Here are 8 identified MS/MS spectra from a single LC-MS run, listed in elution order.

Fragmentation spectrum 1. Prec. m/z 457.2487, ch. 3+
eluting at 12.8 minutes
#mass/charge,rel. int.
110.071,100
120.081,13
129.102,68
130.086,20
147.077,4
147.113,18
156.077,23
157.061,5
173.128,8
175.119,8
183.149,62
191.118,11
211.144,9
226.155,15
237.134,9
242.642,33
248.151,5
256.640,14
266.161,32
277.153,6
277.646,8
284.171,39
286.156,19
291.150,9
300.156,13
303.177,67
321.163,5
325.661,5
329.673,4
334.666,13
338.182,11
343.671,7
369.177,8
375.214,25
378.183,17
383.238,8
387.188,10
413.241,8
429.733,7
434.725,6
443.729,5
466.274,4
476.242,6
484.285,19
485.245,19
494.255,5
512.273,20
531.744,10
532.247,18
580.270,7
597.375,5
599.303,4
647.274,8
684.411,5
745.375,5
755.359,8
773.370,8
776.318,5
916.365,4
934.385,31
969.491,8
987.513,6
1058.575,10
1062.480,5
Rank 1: AFRHSSSLTVHK (0.99)
Molecular formula: C60H96N20O17 | Precursor neutral mass: 1368.724 Da | Order not shown by the fragments: A1-R3
Peak assignments:
110.071	imm(H)
120.081	imm(F)
129.102	y1-H2O
130.086	y1-NH3
147.113	y1
191.118	a2
237.134	int VH
256.640	b4++
266.161	y2-H2O
284.171	y2
291.150	b5-H2O++
300.156	b5++
334.666	b6-H2O++
338.182	int TVH
343.671	b6++
375.214	b3
378.183	b7-H2O++
383.238	y3
387.188	b7++
429.733	y8++
434.725	b8-H2O++
443.729	b8++
466.274	y4-H2O
484.285	y4
485.245	b9-H2O++
494.255	b9++
512.273	b4
597.375	y5
599.303	b5
684.411	y6
745.375	a7
755.359	b7-H2O
773.370	b7
969.491	b9-H2O
Likely co-fragmented peptide: PLPKGTEDNDQR [z=3] - y1 175.119, b2 211.144, y2 303.177, y4 532.247, y5 647.274, y6 776.318, y8 934.385, y9 1062.480

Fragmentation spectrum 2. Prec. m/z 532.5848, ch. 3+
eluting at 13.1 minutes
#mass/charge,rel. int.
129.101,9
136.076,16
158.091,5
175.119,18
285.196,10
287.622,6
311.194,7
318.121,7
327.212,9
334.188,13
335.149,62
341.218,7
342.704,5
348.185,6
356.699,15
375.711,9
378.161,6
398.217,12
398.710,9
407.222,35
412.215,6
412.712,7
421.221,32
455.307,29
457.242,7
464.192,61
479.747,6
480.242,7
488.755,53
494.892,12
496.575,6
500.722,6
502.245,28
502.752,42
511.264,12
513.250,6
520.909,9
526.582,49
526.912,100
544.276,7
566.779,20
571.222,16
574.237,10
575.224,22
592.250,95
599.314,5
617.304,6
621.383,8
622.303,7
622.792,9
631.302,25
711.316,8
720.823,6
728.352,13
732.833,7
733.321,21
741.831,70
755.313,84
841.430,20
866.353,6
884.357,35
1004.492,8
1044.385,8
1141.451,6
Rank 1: LGRKPC[+57.0215]EYQEC[+57.0215]R (0.99)
Molecular formula: C65H106N22O21S2 | Precursor neutral mass: 1594.733 Da | Order not shown by the fragments: G2-R3
Peak assignments:
136.076	imm(Y)
158.091	y1-NH3
175.119	y1
287.622	y4-H2O++
318.121	y2-NH3
327.212	b3
335.149	y2
348.185	b6-NH3++
356.699	b6++
378.161	y5++
412.215	b7-H2O++
412.712	b7-NH3++
421.221	b7++
455.307	b4
464.192	y3
494.892	y11+++
502.752	b8++
526.582	parent-H2O+++
526.912	parent-NH3+++
566.779	b9++
571.222	y8++
574.237	y4-H2O
575.224	y4-NH3
592.250	y4
622.303	b10-H2O++
622.792	b10-NH3++
631.302	b10++
711.316	b11++
732.833	y11-H2O++
733.321	y11-NH3++
741.831	y11++
755.313	y5
841.430	b7
866.353	y6-H2O
884.357	y6
1004.492	b8
1044.385	y7
1141.451	y8

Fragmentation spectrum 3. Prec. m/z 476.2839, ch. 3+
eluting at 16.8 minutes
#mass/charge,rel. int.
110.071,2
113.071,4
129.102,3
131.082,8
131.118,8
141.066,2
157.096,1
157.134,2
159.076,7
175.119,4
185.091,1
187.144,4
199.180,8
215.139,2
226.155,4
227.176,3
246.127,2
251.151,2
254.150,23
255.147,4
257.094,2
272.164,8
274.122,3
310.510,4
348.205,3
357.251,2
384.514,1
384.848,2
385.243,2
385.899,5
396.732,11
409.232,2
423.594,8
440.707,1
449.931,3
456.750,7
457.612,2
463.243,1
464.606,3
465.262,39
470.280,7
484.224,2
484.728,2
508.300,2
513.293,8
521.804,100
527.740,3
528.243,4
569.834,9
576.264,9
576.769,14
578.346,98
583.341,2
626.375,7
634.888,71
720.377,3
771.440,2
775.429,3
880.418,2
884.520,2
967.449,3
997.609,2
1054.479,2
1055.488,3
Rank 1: GTLILHQRVHPR (0.99)
Molecular formula: C63H107N23O15 | Precursor neutral mass: 1425.830 Da | Order not shown by the fragments: G1-T2, Q7-R8
Peak assignments:
110.071	imm(H)
131.082	a2
141.066	b2-H2O
159.076	b2
175.119	y1
187.144	int TL-CO
199.180	int LI-CO
215.139	int TL
227.176	int LI
251.151	int LH
254.150	b3-H2O
255.147	y2-NH3
272.164	b3
357.251	a4
385.243	b4
385.899	y9+++
396.732	y6++
409.232	y3
423.594	y10+++
456.750	y7-NH3++
465.262	y7++
470.280	parent-H2O+++
508.300	y4
513.293	y8-NH3++
521.804	y8++
569.834	b10-NH3++
578.346	b10++
626.375	y10-NH3++
634.888	y10++
775.429	y6-NH3

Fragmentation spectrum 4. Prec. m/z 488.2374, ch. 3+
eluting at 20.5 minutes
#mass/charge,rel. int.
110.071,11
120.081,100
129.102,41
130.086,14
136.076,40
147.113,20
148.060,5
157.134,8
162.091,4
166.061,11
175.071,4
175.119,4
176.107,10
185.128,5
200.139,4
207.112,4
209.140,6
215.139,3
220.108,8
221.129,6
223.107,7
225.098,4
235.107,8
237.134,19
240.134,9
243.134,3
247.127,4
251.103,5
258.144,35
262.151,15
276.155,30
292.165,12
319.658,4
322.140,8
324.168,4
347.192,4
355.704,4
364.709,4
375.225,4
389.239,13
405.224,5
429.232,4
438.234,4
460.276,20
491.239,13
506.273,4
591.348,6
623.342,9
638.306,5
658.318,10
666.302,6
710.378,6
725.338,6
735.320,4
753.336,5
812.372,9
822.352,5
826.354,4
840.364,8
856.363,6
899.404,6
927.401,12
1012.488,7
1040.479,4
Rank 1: FTRTC[+57.0215]SSYAIEK (0.99)
Molecular formula: C63H99N17O21S | Precursor neutral mass: 1461.690 Da | Order not shown by the fragments: T2-R3
Peak assignments:
120.081	imm(F)
129.102	y1-H2O
130.086	y1-NH3
136.076	imm(Y)
147.113	y1
157.134	int AI-CO
175.071	int SS
185.128	int AI
207.112	int YA-CO
215.139	int IE-CO
221.129	a2
223.107	int SY-CO
235.107	int YA
243.134	int IE
251.103	int SY
258.144	y2-H2O
276.155	y2
322.140	int SYA
389.239	y3
405.224	b3
460.276	y4
506.273	b4
623.342	y5
638.306	a5
658.318	y11++
666.302	b5
710.378	y6
725.338	a6
735.320	b6-H2O
753.336	b6
812.372	a7
822.352	b7-H2O
840.364	b7
1040.479	y9-H2O

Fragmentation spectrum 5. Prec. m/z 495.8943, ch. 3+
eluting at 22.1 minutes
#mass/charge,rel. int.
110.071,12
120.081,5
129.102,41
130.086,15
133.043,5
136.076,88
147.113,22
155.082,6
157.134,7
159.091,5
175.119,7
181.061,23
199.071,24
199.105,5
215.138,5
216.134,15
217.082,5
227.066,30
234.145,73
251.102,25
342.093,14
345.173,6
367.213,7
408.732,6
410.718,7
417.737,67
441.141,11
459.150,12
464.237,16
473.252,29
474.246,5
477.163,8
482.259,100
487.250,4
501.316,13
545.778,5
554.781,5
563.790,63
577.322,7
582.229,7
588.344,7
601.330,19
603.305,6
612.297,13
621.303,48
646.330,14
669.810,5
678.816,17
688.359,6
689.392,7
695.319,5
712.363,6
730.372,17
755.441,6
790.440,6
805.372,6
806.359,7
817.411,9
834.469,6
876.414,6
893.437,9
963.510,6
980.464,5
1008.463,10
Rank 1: EDDYETRITESK (0.99)
Molecular formula: C61H96N16O27 | Precursor neutral mass: 1484.661 Da | Order not shown by the fragments: T9-E10
Peak assignments:
129.102	y1-H2O
130.086	y1-NH3
136.076	imm(Y)
147.113	y1
215.138	int IT
216.134	y2-H2O
217.082	a2
227.066	b2-H2O
234.145	y2
342.093	b3-H2O
345.173	y3-H2O
367.213	y6++
408.732	y7-H2O++
417.737	y7++
464.237	y4
473.252	y8-H2O++
482.259	y8++
554.781	y9-H2O++
563.790	y9++
577.322	y5
612.297	y10-H2O++
621.303	y10++
669.810	y11-H2O++
678.816	y11++
834.469	y7
963.510	y8
Likely co-fragmented peptide: HEEWLTTSPKTR [z=3] - y1 175.119, y4 501.316, b4 582.229, y5 588.344, y6 689.392, b5 695.319, y7 790.440

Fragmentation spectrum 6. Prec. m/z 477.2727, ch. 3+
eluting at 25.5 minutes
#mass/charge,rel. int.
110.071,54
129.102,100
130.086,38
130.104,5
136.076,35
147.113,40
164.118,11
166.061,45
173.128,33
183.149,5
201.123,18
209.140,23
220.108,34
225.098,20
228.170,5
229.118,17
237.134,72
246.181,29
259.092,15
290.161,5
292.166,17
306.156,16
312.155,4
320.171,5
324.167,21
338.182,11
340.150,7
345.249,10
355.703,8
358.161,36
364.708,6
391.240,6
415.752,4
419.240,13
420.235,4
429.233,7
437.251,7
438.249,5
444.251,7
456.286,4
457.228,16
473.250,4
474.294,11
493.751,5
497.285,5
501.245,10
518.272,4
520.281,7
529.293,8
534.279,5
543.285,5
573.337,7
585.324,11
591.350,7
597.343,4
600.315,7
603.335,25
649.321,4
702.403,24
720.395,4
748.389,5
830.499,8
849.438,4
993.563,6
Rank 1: VHSIYKVEEVVK (0.99)
Molecular formula: C66H108N16O19 | Precursor neutral mass: 1428.796 Da | Order not shown by the fragments: none
Peak assignments:
110.071	imm(H)
129.102	y1-H2O
130.086	y1-NH3
130.104	y1-H2O isotope
136.076	imm(Y)
147.113	y1
173.128	y3++
201.123	int SI
209.140	a2
225.098	int HS
228.170	y2-H2O
229.118	int VE
237.134	b2
246.181	y2
259.092	int EE
292.166	int YK
306.156	b3-H2O
320.171	int HSI-H2O
324.167	b3
338.182	int HSI
340.150	int VEE-H2O
345.249	y3
355.703	b6-H2O++
358.161	int VEE
364.708	b6++
415.752	y7++
419.240	b4-H2O
437.251	b4
444.251	y11+++
456.286	y4-H2O
457.228	int VEEV
474.294	y4
497.285	y8++
501.245	int HSIY
534.279	b9-H2O++
543.285	b9++
585.324	y5-H2O
597.343	y10++
600.315	b5
603.335	y5
702.403	y6
830.499	y7
993.563	y8

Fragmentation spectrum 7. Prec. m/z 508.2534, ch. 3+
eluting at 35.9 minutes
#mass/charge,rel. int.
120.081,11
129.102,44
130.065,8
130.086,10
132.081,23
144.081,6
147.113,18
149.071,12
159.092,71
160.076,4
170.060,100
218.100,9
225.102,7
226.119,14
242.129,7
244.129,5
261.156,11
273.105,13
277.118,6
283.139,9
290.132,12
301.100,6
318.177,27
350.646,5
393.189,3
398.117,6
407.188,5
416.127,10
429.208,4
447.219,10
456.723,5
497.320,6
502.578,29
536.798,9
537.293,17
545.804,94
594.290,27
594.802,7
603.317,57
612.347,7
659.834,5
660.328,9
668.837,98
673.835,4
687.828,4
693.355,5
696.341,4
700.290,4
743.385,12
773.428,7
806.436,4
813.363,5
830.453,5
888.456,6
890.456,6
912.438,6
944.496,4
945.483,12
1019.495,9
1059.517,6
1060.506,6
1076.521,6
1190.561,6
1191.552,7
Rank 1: WMDQRLVFEGNK (0.99)
Molecular formula: C68H103N19O19S | Precursor neutral mass: 1521.738 Da | Order not shown by the fragments: Q4-R5
Peak assignments:
120.081	imm(F)
129.102	y1-H2O
130.086	y1-NH3
147.113	y1
159.092	imm(W)
244.129	y2-NH3
261.156	y2
277.118	int FE
290.132	a2
318.177	y3
350.646	b5-NH3++
407.188	b6-NH3++
429.208	y4-H2O
447.219	y4
456.723	b7-NH3++
497.320	int QRLV
502.578	parent-NH3+++
536.798	y9-H2O++
537.293	y9-NH3++
545.804	y9++
594.290	y5
594.802	y10-NH3++
603.317	y10++
659.834	y11-H2O++
660.328	y11-NH3++
668.837	y11++
693.355	y6
700.290	b5-NH3
806.436	y7
912.438	b7-NH3
1059.517	b8-NH3

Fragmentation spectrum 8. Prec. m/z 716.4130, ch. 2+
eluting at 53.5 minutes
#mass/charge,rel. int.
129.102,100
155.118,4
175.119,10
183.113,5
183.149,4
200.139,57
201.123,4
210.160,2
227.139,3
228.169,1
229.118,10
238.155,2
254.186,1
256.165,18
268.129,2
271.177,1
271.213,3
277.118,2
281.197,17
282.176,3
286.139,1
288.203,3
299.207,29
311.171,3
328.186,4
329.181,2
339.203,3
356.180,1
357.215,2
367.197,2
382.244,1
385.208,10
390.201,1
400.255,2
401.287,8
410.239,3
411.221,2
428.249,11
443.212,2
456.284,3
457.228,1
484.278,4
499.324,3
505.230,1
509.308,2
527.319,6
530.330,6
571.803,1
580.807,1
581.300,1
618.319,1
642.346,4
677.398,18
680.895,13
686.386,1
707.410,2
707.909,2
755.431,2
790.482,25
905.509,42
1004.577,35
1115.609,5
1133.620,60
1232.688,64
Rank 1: AKVEVDIFELLR (0.99)
Molecular formula: C66H110N16O19 | Precursor neutral mass: 1430.811 Da | Order not shown by the fragments: none
Peak assignments:
175.119	y1
183.113	b2-NH3
200.139	b2
201.123	int VE-CO
228.169	int KV
229.118	int VE
271.177	y2-NH3
271.213	a3
277.118	int FE
281.197	b3-H2O
288.203	y2
299.207	b3
328.186	int VEV
339.203	int KVE-H2O
357.215	int KVE
390.201	int IFE
400.255	a4
401.287	y3
410.239	b4-H2O
411.221	b4-NH3
428.249	b4
443.212	int VEVD
456.284	int KVEV
457.228	int EVDI
499.324	a5
505.230	int DIFE
509.308	b5-H2O
527.319	b5
530.330	y4
642.346	b6
677.398	y5
680.895	y11++
707.410	parent-H2O++
707.909	parent-H2O++ isotope
755.431	b7
790.482	y6
905.509	y7
1004.577	y8
1115.609	y9-H2O
1133.620	y9
1232.688	y10

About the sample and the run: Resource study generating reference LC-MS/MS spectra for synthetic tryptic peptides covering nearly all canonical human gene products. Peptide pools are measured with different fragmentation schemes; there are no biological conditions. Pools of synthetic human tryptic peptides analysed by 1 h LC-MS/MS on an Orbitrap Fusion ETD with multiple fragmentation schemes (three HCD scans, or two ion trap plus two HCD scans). Recorded for this sample: run type: standard. Dissociation method: HCD. Material: synthetic peptides.